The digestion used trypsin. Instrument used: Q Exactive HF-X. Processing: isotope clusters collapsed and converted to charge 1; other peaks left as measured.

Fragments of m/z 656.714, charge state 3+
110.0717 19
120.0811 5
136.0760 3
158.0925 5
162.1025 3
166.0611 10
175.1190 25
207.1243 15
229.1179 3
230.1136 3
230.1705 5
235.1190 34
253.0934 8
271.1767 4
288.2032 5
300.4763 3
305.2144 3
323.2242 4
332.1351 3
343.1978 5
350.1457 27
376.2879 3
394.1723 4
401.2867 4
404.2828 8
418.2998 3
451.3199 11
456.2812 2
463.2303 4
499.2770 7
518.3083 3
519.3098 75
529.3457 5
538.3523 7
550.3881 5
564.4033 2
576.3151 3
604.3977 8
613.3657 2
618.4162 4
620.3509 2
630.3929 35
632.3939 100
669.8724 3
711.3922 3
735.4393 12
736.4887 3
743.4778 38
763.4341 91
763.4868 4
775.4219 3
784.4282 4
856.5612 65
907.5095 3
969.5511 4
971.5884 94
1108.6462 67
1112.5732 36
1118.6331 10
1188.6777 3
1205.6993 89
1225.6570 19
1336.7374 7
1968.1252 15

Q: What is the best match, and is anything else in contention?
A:
* [TMTpro]-VDLMPHDLITQLLR (99%)

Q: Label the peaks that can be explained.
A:
  632.3939 b3
  971.5884 y8
  763.4341 b4
  1205.6993 y10
  519.3098 b2
  1108.6462 y9
  856.5612 y7
  743.4778 y6
  1112.5732 b7
  630.3929 y5
  235.1190 int PH
  350.1457 int PHD
  175.1190 y1
  1225.6570 b8
  110.0717 immonium H
  207.1243 int PH-CO
  1968.1252 prec
  735.4393 a4
  253.0934 int HD
  604.3977 a3
  404.2828 b1
  499.2770 b6 2+
  1336.7374 y11
  529.3457 y4
  288.2032 y2
  343.1978 int ITQ
  158.0925 y1-NH3
  271.1767 y2-NH3
  463.2303 int PHDL
  784.4282 b11 2+
  401.2867 y3
  230.1136 int TQ
  711.3922 b10-H2O 2+
  669.8724 b9 2+
  576.3151 int PHDLI
  305.2144 tag ion
  1188.6777 y10-NH3
  229.1179 int DL
  775.4219 b11-H2O 2+
  376.2879 a1
  613.3657 y5-NH3
  456.2812 int LITQ

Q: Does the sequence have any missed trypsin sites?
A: No.

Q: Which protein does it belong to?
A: Gamma-tubulin complex component (TUBGCP2, A0A9F2WAP5), residues 580 to 593.

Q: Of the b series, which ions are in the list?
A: b1, b2, b3, b4, b6, b7, b8, b9 and b11.